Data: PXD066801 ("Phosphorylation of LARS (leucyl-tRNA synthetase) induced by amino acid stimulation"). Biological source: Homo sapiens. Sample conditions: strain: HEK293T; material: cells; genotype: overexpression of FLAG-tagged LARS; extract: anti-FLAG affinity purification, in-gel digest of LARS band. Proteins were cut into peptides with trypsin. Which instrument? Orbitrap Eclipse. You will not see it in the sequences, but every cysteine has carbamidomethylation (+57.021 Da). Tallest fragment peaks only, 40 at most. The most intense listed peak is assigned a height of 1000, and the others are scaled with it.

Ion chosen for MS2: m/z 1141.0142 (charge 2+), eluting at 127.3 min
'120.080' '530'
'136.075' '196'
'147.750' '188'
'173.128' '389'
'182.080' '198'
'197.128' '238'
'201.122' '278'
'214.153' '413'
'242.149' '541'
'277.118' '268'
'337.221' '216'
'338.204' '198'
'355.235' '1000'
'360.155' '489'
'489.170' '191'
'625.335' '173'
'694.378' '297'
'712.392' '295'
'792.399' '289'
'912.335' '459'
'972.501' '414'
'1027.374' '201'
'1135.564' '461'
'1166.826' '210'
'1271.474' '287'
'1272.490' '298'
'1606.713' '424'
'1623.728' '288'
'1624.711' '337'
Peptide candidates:
  QLIIEDPYYGNDSDFETVY	good, 90%
Explained intensity: 69% | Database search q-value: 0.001 | Neutral mass: 2280.014 Da | Order not shown by the fragments: Q1-L2, I4-D6, P7-Y8, G10-D14, F15-V18
Annotated peaks:
* 182.08 = y1
* 242.15 = b2
* 355.24 = b3
* 712.39 = b6
* 972.50 = b8
* 1135.56 = b9
* 1623.73 = b14
* 337.22 = b3-H2O
* 338.20 = b3-NH3
* 694.38 = b6-H2O
* 792.40 = b7-NH3
* 1606.71 = b14-NH3
* 214.15 = a2
* 173.13 = int(TV-CO)
* 201.12 = int(TV)
* 277.12 = int(FE)
* 120.08 = imm. F
* 136.08 = imm. Y